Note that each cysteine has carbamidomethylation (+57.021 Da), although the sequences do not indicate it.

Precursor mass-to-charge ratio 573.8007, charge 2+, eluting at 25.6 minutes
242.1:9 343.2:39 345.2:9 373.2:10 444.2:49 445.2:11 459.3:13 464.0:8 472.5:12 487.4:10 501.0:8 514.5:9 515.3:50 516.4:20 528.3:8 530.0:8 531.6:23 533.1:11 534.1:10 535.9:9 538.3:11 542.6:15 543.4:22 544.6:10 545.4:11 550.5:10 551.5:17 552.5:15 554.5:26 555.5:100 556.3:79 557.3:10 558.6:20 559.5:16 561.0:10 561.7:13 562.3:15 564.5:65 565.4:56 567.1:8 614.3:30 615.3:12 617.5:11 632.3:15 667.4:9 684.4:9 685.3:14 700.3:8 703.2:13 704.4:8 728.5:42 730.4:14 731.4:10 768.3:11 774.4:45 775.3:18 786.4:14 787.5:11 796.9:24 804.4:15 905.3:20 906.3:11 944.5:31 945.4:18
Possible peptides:
  DDGNMVKVLR	75%
Neutral mass: 1145.587 Da
Peak annotations: 515.3 = y4 | 614.3 = y5 | 533.1 = b5 | 632.3 = b6 | 564.5 = precursor-H2O²⁺ | 516.4 = y4 isotope | 615.3 = y5 isotope

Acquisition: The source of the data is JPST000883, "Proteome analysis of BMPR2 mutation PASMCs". Source species: Mus musculus. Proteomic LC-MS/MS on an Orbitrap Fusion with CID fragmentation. The digestion used trypsin. Acquisition was done on Orbitrap Fusion ETD. Fragment tolerance: 0.5 m/z.